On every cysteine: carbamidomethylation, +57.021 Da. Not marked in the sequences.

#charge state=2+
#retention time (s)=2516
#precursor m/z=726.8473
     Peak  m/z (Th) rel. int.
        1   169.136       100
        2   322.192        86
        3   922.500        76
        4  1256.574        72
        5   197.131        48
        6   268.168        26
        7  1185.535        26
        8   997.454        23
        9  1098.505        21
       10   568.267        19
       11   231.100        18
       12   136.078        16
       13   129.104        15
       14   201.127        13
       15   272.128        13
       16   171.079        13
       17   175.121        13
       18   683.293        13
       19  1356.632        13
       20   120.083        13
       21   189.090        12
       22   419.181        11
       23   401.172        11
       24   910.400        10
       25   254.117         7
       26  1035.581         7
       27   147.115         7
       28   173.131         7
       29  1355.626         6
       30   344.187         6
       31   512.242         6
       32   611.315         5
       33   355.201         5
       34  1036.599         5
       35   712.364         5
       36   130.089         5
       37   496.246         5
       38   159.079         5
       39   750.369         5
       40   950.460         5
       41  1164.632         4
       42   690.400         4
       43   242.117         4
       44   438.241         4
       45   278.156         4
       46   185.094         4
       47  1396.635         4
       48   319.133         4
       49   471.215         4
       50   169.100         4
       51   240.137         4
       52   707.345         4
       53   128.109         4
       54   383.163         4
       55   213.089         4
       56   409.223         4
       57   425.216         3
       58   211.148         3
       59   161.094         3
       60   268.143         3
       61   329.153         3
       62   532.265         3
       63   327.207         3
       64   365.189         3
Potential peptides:
* PVASTSNLDMDFR	99%
Modified residues: none; Chemical formula: C61H97N17O22S; Theoretical neutral mass: 1451.6715 Da; Error: +5.9 ppm; Matched intensity: 59%; Protein's organism: Homo sapiens; Residues the ladder does not order: P1-V2, S6-L8, M10-D11
Matched peaks: 169.136 [a2], 322.192 [y2], 1256.574 [y11], 197.131 [b2], 268.168 [b3], 1185.535 [y10], 997.454 [y8], 1098.505 [y9], 568.267 [y4], 171.079 [internal ST-H2O], 175.121 [y1], 683.293 [y5], 120.083 [imm F], 189.090 [internal ST], 355.201 [b4], 159.079 [internal AS], 438.241 [b5-H2O], 161.094 [internal ST-CO], 327.207 [a4]

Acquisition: Organism of origin: Homo sapiens. Precursors were fragmented using HCD.